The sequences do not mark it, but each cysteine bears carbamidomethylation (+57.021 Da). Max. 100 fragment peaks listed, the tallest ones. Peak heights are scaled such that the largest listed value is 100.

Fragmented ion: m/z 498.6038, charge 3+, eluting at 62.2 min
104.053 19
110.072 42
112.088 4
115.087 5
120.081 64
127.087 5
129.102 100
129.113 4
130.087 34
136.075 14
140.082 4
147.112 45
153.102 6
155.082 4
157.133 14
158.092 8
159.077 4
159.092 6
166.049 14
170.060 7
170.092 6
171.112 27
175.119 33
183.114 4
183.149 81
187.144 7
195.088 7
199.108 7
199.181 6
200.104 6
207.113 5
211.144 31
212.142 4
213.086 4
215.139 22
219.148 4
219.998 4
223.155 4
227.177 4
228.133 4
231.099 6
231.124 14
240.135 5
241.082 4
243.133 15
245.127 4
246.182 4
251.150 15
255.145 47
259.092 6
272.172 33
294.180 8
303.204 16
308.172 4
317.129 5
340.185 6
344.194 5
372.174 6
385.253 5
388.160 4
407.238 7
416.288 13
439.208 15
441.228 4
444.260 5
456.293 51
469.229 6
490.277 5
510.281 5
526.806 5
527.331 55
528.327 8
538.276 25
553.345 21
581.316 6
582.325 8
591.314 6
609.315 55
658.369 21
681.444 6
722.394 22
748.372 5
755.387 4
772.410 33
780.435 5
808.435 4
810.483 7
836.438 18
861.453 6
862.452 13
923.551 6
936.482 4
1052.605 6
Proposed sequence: HGPFVAINMAAIPR
Estimated probability: 90%
Mods: none; Elemental formula: C68H108N20O16S; Theoretical neutral mass: 1492.7973 Da; Observed mass: 1492.790 Da; Stretches of unproven order: H1-G2, P3-F4
Peak identities: y1+ at 175.12 | y2+ at 272.17 | y3+ at 385.25 | y4+ at 456.29 | y5+ at 527.33 | y6+ at 658.37 | y7+ at 772.41 | b2+ at 195.09 | b4+ at 439.21 | b5+ at 538.28 | b6+ at 609.32 | b7+ at 722.39 | b8+ at 836.44 | y1-NH3+ at 158.09 | y2-NH3+ at 255.15 | y7-NH3+ at 755.39 | a5+ at 510.28 | a6+ at 581.32 | internal GP-CO at 127.09 | internal GP at 155.08 | internal VA at 171.11 | internal IP-CO at 183.15 | internal IP at 211.14 | internal IN at 228.13 | internal PF at 245.13 | internal NMA at 317.13 | internal PFV at 344.19 | immonium M at 104.05 | immonium H at 110.07 | immonium R-NH3 at 112.09 | immonium F at 120.08 | immonium R at 129.11

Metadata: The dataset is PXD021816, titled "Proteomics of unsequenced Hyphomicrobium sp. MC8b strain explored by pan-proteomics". The sample under study is from Hyphomicrobium sp. MC8b. Sample conditions: strain: MC8b; material: cells; medium: mineral minimal medium; time: exponential phase; genome: PRJEB40967. Enzyme: trypsin. MS/MS acquired on Q Exactive HF.